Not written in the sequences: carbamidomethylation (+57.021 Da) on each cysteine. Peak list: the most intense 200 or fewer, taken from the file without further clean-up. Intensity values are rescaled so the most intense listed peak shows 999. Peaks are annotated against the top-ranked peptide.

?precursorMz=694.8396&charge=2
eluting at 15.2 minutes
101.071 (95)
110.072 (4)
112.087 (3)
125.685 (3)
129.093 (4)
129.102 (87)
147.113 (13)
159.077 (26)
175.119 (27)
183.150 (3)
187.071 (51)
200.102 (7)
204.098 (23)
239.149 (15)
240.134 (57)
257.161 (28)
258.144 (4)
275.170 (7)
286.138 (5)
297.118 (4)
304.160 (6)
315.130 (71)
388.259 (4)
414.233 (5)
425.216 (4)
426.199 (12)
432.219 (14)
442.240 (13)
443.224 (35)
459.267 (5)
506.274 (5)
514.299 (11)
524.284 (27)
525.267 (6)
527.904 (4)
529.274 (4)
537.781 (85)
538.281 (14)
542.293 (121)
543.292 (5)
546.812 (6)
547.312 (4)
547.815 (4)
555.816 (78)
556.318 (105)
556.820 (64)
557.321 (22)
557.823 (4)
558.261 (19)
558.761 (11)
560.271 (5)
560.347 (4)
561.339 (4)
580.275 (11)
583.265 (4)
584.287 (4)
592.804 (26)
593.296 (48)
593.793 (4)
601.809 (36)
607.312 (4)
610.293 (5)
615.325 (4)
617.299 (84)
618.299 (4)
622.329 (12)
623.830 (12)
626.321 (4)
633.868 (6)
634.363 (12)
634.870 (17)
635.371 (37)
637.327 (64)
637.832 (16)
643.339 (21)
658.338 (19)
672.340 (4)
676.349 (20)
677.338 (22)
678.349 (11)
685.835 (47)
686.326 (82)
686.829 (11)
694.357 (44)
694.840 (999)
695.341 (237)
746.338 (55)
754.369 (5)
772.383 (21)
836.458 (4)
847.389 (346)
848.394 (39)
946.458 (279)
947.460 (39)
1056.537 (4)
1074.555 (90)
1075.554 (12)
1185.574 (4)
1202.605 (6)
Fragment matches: y1 at 175.119; y2 at 304.160; y3 at 432.219; y5 at 617.299; y6 at 746.338; y7 at 847.389; y8 at 946.458; y9 at 1074.555; y9(2+) at 537.781; y10 at 1202.605; y10(2+) at 601.809; y11(2+) at 637.327; b2 at 187.071; b3 at 315.130; b4 at 443.224; b5 at 542.293; b6 at 643.339; b7 at 772.383; y9-H2O at 1056.537; y10-NH3 at 1185.574; y10-H2O(2+) at 592.804; y10-NH3(2+) at 593.296; b3-H2O at 297.118; b4-H2O at 425.216; b4-NH3 at 426.199; b5-H2O at 524.284; b5-NH3 at 525.267; b7-H2O at 754.369; a2 at 159.077; a5 at 514.299; parent-H2O(2+) at 685.835; parent-NH3(2+) at 686.326; parent(2+) at 694.840; internal AQ at 200.102; internal QK at 257.161; Imm-Q at 101.071; Imm-R-NH3 at 112.087; y9(2+) iso1 at 538.281; b5 iso1 at 543.292; y10-NH3(2+) iso1 at 593.793; y5 iso1 at 618.299; y11(2+) iso1 at 637.832; parent-NH3(2+) iso1 at 686.829; parent(2+) iso1 at 695.341; y7 iso1 at 848.394; y8 iso1 at 947.460; y9 iso1 at 1075.554
Leading candidate: DAQKVTEGQQER
Chance of being right: 99%
Could also be: none
Formula: C55H93N19O23 | Intensity explained: 79% | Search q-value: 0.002 | Protein: Transcription intermediary factor 1-beta (TRIM28, Q13263) | Protein positions: 316-327 | Termini: one end was not made by the enzyme

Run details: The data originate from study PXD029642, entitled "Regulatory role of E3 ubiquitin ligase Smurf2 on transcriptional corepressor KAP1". The sample was taken from Homo sapiens. The sample: strain: HEK293T; material: cells; genotype: FLAG-KAP1 overexpression. The proteins had been digested by trypsin. Measured on Q Exactive (HCD).